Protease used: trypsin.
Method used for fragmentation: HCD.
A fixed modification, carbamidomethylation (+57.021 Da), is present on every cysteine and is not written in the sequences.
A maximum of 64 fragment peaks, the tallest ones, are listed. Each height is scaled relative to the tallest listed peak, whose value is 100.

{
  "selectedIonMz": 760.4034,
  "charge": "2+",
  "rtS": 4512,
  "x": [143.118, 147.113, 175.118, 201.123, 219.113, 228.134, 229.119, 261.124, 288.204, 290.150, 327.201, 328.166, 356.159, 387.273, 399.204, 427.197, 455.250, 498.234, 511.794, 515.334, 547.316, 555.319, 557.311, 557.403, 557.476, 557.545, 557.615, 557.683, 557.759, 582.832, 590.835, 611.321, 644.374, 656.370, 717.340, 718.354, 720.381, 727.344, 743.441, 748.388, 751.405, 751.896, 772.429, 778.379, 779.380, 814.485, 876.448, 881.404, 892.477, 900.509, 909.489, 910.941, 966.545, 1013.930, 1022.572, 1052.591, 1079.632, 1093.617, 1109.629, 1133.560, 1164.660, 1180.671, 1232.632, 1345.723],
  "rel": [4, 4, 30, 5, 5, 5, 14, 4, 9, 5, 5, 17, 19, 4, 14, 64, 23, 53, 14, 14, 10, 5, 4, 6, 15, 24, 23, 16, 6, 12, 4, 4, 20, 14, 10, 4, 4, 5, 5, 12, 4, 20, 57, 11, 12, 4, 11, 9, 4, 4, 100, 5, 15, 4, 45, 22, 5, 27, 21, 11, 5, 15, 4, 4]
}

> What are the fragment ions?
y_1 175.118
y_2 288.204
y_3 387.273
y_4 515.334
y_5 644.374
y_6 772.429
y_7 909.489
y_7++ 455.250
y_8 1022.572
y_8++ 511.794
y_9 1093.617
y_9++ 547.316
y_10 1164.660
y_10++ 582.832
y_11++ 656.370
b_3 356.159
b_4 427.197
b_5 498.234
b_6 611.321
b_7 748.388
b_8 876.448
b_10 1133.560
y_7-NH3 892.477
a_3 328.166
a_4 399.204
a_7 720.381
parent-H2O++ 751.405
parent-NH3++ 751.896
internal FA 219.113
internal QV 228.134
internal FAA 290.150

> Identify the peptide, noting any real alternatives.
[Gln->pyro-Glu]-QPFAALHQEQVLR (0.99)

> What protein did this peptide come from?
Caspase recruitment domain-containing protein 9 (CARD9, Q9H257), residues 463 to 475.